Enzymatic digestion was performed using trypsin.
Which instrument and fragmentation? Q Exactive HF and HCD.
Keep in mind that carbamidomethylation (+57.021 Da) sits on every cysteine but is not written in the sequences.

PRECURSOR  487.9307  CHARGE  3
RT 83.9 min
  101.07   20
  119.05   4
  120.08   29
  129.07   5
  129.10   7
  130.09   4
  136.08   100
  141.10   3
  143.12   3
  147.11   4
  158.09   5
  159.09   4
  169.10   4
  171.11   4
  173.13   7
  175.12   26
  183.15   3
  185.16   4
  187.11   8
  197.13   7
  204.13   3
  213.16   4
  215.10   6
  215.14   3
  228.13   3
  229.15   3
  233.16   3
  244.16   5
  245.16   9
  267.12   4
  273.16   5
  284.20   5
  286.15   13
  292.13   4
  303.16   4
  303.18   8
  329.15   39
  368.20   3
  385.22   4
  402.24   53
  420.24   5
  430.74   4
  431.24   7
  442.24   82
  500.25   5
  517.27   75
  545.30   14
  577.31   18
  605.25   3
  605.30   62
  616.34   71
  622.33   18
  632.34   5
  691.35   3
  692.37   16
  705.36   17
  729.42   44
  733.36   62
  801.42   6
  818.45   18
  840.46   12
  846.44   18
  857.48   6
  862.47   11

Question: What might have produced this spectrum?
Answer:
- RGDLYQLVDVQR | 99%

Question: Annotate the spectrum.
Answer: Y immonium at 136.08, b4 at 442.24, y4 at 517.27, y5 at 616.34, b6 at 733.36, b5 at 605.30, y3 at 402.24, y6 at 729.42, b3 at 329.15, y1 at 175.12, Q immonium at 101.07, a7 at 818.45, a5 at 577.31, b7 at 846.44, a6 at 705.36, y2-NH3 at 286.15, y7-NH3 at 840.46, y2 at 303.18, int VD-CO at 187.11, y7 at 857.48, int VD at 215.10, y1-NH3 at 158.09, y7-H2O++ at 420.24, y4-NH3 at 500.25, b5++ at 303.16, int YQ at 292.13, y3-NH3 at 385.22, int LV at 213.16, int LV-CO at 185.16, int VQ at 228.13

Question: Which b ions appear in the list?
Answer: b3, b4, b5, b6 and b7.

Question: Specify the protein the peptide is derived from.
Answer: Omega-amidase, chloroplastic (NLP3, Q8RUF8, Arabidopsis thaliana), residues 354 to 365; the same sequence is also encoded elsewhere (other genes: 3).

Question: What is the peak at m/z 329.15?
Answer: What appears at m/z 329.15 is b3, namely the first 3 residues (RGD), charge 1+.